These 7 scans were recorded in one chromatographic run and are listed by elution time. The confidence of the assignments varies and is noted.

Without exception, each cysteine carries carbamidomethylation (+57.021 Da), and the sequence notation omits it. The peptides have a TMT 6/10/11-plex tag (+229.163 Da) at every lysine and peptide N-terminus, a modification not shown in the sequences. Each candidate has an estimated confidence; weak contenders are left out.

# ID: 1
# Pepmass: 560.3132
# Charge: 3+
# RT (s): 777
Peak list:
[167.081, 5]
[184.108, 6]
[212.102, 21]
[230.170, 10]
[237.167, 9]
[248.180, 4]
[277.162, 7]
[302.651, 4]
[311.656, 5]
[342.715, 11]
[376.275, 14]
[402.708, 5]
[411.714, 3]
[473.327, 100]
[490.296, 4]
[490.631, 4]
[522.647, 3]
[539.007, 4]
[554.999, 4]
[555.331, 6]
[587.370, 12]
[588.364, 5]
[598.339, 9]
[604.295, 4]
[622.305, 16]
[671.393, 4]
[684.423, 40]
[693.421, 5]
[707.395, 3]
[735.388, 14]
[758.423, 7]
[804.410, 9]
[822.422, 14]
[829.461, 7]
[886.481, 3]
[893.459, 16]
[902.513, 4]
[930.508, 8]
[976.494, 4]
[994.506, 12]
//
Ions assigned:
| m/z | ion |
|---|---|
| 376.275 | y(1) +K |
| 473.327 | y(2) +P |
| 237.167 | y(2) 2+ |
| 587.370 | y(3) +N |
| 684.423 | y(4) +P |
| 342.715 | y(4) 2+ |
| 622.305 | b(4) |
| 735.388 | b(5) +L |
| 822.422 | b(6) +S |
| 893.459 | b(7) +A |
| 994.506 | b(8) +T |
| 604.295 | b(4)-H2O |
| 671.393 | b(5)-CH4SO |
| 758.423 | b(6)-CH4SO |
| 804.410 | b(6)-H2O |
| 829.461 | b(7)-CH4SO |
| 930.508 | b(8)-CH4SO |
| 976.494 | b(8)-H2O |
| 707.395 | a(5) |
| 184.108 | internal-PN-CO |
| 212.102 | internal-PN |
| 230.170 | whole tag |
Best hit: TM(ox)GSLSATPNPK isolated at M+1 (0.99)
Chemical formula: C66[13C]8H126N16[15N]2O23S
Calculated monoisotopic mass: 1676.9173 Da
Matched intensity: 80%
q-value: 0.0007
Taxon: Chaetomium thermophilum
Observed mass: 1677.918 Da (M+1 peak)

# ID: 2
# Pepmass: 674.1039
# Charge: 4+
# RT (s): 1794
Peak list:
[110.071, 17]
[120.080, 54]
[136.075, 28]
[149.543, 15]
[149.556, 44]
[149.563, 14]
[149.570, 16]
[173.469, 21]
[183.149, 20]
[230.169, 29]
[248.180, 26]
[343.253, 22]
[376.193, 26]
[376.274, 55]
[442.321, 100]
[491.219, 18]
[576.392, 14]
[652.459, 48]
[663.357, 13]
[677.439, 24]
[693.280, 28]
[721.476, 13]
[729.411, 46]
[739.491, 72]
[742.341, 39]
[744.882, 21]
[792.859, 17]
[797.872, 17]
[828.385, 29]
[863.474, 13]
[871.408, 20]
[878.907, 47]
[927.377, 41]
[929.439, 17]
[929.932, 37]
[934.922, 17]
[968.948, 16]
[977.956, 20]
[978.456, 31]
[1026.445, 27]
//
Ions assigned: no assignments
Best hit: no peptide assigned
Observed mass: 2692.386 Da

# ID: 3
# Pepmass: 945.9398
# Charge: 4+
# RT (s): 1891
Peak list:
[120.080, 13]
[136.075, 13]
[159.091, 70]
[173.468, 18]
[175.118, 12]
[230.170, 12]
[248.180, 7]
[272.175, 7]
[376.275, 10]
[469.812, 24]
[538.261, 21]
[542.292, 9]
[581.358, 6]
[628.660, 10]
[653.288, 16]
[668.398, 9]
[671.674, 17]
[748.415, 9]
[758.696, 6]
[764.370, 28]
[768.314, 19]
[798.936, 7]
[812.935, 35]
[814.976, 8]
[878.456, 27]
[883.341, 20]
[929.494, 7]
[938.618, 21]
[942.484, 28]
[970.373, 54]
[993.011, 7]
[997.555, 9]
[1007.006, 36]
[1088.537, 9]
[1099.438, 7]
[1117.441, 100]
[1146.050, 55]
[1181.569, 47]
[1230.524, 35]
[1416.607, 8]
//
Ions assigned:
| m/z | ion |
|---|---|
| 175.118 | y(1) +R |
| 538.261 | y(4) +SFE |
| 653.288 | y(5) +D |
| 768.314 | y(6) +D |
| 883.341 | y(7) +D |
| 970.373 | y(8) +S |
| 1117.441 | y(9) +F |
| 1230.524 | y(10) +I |
| 1416.607 | y(11) +W |
| 581.358 | b(3) +THL |
| 938.618 | b(4) +K |
| 469.812 | b(4) 2+ |
| 668.398 | b(8) 2+ |
| 748.415 | b(9) 2+ +C |
| 812.935 | b(10) 2+ +E |
| 542.292 | b(10) 3+ |
| 878.456 | b(11) 2+ +M |
| 942.484 | b(12) 2+ +Q |
| 628.660 | b(12) 3+ |
| 1007.006 | b(13) 2+ +E |
| 671.674 | b(13) 3+ |
| 1088.537 | b(14) 2+ +Y |
| 1146.050 | b(15) 2+ +D |
| 764.370 | b(15) 3+ |
| 1181.569 | b(16) 2+ +A |
| 1099.438 | y(9)-H2O |
| 120.080 | immonium F |
| 136.075 | immonium Y |
| 159.091 | immonium W |
| 230.170 | whole tag |
Best hit: THLKPGGWCEMQEYDAWIFSDDDSFER isolated at M+3 (0.99)
Chemical formula: C163[13C]8H243N39[15N]2O52S2
Calculated monoisotopic mass: 3776.7281 Da
Matched intensity: 90%
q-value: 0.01
Taxon: Chaetomium thermophilum
Observed mass: 3779.730 Da (M+3 peak)

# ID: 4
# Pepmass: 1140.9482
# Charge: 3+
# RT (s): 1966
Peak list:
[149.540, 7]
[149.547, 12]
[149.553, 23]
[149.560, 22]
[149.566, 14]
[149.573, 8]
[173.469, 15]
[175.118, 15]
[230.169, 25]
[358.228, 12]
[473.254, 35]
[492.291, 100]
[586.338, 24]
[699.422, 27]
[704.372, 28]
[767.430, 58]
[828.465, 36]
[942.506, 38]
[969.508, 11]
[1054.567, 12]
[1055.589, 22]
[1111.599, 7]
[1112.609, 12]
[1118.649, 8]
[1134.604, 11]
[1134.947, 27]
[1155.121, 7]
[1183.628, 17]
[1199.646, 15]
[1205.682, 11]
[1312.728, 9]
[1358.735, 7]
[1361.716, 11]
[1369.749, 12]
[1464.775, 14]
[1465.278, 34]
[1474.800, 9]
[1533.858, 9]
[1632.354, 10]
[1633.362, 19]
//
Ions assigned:
| m/z | ion |
|---|---|
| 175.118 | y(1) +R |
| 492.291 | y(4) +GFL |
| 704.372 | y(6) +PN(deam) |
| 1118.649 | y(8) +GK |
| 1205.682 | y(9) +S |
| 1533.858 | y(13) |
| 767.430 | y(13) 2+ |
| 969.508 | y(17) 2+ |
| 1054.567 | y(19) 2+ +GI |
| 358.228 | b(1) +Q |
| 473.254 | b(2) +D |
| 586.338 | b(3) +L |
| 699.422 | b(4) +L |
| 828.465 | b(5) +E |
| 942.506 | b(6) +N |
| 1055.589 | b(7) +L |
| 1112.609 | b(8) +G |
| 1199.646 | b(9) +S |
| 1312.728 | b(10) +L |
| 1369.749 | b(11) +G |
| 1358.735 | b(23) 2+ |
| 1464.775 | b(25) 2+ +PN(deam) |
| 1134.604 | parent-H2O 3+ |
| 1134.947 | parent-NH3 3+ |
| 230.169 | whole tag |
| 1465.278 | b(25) 2+ M+1 |
Best hit: QDLLENLGSLGITSTDGGTISGKPN(deam)GFLR isolated at M+1 (0.90)
Chemical formula: C143[13C]8H249N37[15N]2O50
Calculated monoisotopic mass: 3418.8350 Da
Matched intensity: 77%
Taxon: Chaetomium thermophilum
Observed mass: 3419.823 Da (M+1 peak)

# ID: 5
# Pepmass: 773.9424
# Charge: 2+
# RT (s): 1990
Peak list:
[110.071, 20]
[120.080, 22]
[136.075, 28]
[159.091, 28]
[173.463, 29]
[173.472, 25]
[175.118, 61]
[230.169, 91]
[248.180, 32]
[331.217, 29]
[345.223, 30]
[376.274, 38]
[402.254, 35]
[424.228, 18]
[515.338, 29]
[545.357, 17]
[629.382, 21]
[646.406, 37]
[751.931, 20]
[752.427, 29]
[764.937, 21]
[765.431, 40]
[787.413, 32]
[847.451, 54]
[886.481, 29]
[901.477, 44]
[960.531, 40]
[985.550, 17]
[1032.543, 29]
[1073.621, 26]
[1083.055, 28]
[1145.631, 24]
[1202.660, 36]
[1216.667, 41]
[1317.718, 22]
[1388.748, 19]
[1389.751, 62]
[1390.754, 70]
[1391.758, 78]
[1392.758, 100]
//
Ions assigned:
| m/z | ion |
|---|---|
| 175.118 | y(1) +R |
| 345.223 | y(3) +VA |
| 1032.543 | y(8) |
| 1145.631 | y(9) +I |
| 1216.667 | y(10) +A |
| 331.217 | b(1) +T |
| 402.254 | b(2) +A |
| 515.338 | b(3) +I |
| 629.382 | b(4) +N |
| 847.451 | b(5) +W(diox) |
| 960.531 | b(6) +I |
| 1073.621 | b(7) +L |
| 1202.660 | b(8) +E |
| 901.477 | y(7)-NH3 |
| 764.937 | parent-H2O 2+ |
| 765.431 | parent-NH3 2+ |
| 159.091 | immonium W |
| 230.169 | whole tag |
Best hit: TAINW(diox)ILEVAR (0.90)
Chemical formula: C67[13C]4H116N17[15N]O20
Calculated monoisotopic mass: 1545.8718 Da
Matched intensity: 47%
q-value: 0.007
Taxon: Chaetomium thermophilum
Observed mass: 1545.870 Da

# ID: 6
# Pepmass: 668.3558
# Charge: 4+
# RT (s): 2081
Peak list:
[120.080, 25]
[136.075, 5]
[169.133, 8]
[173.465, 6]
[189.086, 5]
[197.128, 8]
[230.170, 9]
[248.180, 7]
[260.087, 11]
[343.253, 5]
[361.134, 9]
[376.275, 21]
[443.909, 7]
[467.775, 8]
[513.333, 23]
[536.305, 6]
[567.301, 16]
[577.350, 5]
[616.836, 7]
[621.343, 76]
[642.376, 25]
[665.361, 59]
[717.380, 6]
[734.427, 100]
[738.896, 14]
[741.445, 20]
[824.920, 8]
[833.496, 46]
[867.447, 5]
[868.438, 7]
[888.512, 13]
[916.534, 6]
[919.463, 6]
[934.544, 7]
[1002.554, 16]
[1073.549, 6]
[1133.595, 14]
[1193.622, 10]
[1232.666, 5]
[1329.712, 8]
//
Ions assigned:
| m/z | ion |
|---|---|
| 376.275 | y(1) +K |
| 513.333 | y(2) +H |
| 642.376 | y(3) +E |
| 741.445 | y(4) +V |
| 888.512 | y(5) +F |
| 1002.554 | y(6) +N |
| 1133.595 | y(7) +M |
| 567.301 | y(7) 2+ |
| 1232.666 | y(8) +V |
| 616.836 | y(8) 2+ |
| 1329.712 | y(9) +P |
| 665.361 | y(9) 2+ |
| 443.909 | y(9) 3+ |
| 738.896 | y(10) 2+ +F |
| 824.920 | y(12) 2+ +GD |
| 868.438 | y(13) 2+ +S |
| 343.253 | b(1) +L |
| 621.343 | b(3) +YD |
| 734.427 | b(4) +L |
| 833.496 | b(5) +V |
| 934.544 | b(6) +T |
| 1193.622 | b(9) +SGD |
| 1073.549 | y(17)-H2O 2+ |
| 916.534 | b(6)-H2O |
| 169.133 | internal-PV-CO |
| 189.086 | internal-TS |
| 197.128 | internal-PV |
| 260.087 | internal-SGD |
| 361.134 | internal-TSGD |
| 120.080 | immonium F |
| 136.075 | immonium Y |
| 230.170 | whole tag |
Best hit: LYDLVTSGDFPVMNFVEHK isolated at M+1 (0.99)
Chemical formula: C118[13C]8H191N25[15N]2O34S
Calculated monoisotopic mass: 2668.3977 Da
Matched intensity: 92%
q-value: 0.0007
Taxon: Chaetomium thermophilum
Observed mass: 2669.394 Da (M+1 peak)

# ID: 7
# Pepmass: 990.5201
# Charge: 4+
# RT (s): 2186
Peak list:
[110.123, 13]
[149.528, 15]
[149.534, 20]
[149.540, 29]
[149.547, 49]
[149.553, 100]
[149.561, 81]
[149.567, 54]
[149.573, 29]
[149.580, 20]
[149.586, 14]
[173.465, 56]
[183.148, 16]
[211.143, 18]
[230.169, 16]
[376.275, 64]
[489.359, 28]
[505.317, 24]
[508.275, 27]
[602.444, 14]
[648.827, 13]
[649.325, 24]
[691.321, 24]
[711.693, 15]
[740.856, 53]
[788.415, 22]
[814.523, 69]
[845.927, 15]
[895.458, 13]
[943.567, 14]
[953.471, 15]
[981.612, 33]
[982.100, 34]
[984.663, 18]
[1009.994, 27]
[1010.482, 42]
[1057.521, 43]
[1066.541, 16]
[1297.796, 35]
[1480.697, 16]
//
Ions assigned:
| m/z | ion |
|---|---|
| 376.275 | y(1) +K |
| 489.359 | y(2) +L |
| 602.444 | y(3) +I |
| 984.663 | y(7) |
| 1297.796 | y(10) +PDT |
| 691.321 | b(11) 2+ |
| 1480.697 | b(12) +V |
| 740.856 | b(12) 2+ |
| 845.927 | b(14) 2+ +PL |
| 895.458 | b(15) 2+ +V |
| 1009.994 | b(17) 2+ +DN |
| 1066.541 | b(18) 2+ +L |
| 1057.521 | b(18)-H2O 2+ |
| 230.169 | whole tag |
Best hit: FRGESGANDSMVPLVDNLLGVEMPDTPLTAILK isolated at M+1 (0.40); alternatively FRGESGANDSMVPLVDN(deam)LLGVEMPDTPLTAILK (0.35)
Deamidation and a 13C precursor both add about 1 Da.
Observed mass: 3958.051 Da (M+1 peak)

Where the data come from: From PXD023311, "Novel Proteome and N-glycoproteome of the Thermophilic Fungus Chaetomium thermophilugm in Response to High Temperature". The sample comes from Thermochaetoides thermophila. Experimental condition: strain: CGMCC 3.17990; material: mycelium; medium: CCM medium; time: 3 days growth; temperature: 30, 50 and 55 °C mixed in one TMT set; fraction: 12. Proteins were digested with trypsin. Setup: Q Exactive Plus, HCD.